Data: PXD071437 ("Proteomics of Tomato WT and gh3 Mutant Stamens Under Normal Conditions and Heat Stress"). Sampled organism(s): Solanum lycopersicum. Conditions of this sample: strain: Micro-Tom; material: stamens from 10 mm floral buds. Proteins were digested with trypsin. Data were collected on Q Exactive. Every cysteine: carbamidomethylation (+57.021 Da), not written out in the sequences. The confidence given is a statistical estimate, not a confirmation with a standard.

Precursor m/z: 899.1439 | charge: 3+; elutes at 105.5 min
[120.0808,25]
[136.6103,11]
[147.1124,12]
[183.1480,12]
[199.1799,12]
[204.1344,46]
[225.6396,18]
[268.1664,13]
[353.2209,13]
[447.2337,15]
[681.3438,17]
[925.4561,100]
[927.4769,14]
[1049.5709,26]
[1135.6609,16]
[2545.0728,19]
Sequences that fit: {"LSQPPPIATVPLGTGNNLPFSFGWGK": "low, 60%", "something else": "low, 40%"}
Neutral mass: 2694.410 Da
Peak labels:
  925.4561 y8
  204.1344 y2
  120.0808 Imm-F
  681.3438 y6
  447.2337 y4
  268.1664 internal PLG
  147.1124 y1